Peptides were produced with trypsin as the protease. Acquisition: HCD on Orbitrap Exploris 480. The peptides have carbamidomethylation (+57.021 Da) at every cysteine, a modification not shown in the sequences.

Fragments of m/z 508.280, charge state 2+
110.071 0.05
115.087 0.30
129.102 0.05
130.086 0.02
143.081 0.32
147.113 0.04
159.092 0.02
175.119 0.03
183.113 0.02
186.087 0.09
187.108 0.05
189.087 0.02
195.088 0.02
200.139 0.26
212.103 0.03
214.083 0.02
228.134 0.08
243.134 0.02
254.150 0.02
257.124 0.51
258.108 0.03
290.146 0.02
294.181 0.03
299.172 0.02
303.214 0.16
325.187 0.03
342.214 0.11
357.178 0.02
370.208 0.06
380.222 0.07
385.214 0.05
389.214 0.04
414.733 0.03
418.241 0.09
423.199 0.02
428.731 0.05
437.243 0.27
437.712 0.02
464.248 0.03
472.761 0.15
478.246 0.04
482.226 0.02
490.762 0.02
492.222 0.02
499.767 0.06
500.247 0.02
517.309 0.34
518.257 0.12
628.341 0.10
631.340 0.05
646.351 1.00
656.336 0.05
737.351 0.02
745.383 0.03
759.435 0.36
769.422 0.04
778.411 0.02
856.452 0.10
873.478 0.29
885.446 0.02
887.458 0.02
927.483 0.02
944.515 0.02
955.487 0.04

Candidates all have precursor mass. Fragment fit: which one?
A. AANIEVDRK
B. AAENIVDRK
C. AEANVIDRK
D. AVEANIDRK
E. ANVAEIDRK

A
Tally of matched b and y ions: 14 for A, 9 for B, 5 for C, 5 for D and 6 for E.

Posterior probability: 0.99
Assignments: [(147.113, "y1 +K"), (303.214, "y2 +R"), (418.241, "y3 +D"), (517.309, "y4 +V"), (646.351, "y5 +E"), (759.435, "y6 +I"), (380.222, "y6++"), (873.478, "y7 +N"), (437.243, "y7++"), (944.515, "y8 +A"), (472.761, "y8++"), (143.081, "b2 +AA"), (257.124, "b3 +N"), (370.208, "b4 +I"), (129.102, "y1-H2O"), (130.086, "y1-NH3"), (628.341, "y5-H2O"), (856.452, "y7-NH3"), (428.731, "y7-NH3++"), (927.483, "y8-NH3"), (464.248, "y8-NH3++"), (482.226, "b5-NH3"), (115.087, "a2"), (342.214, "a4"), (499.767, "prec-NH3++"), (186.087, "internal-AN"), (200.139, "internal-NI-CO"), (228.134, "internal-NI"), (243.134, "internal-IE"), (299.172, "internal-ANI"), (357.178, "internal-NIE"), (500.247, "internal-EVDR")]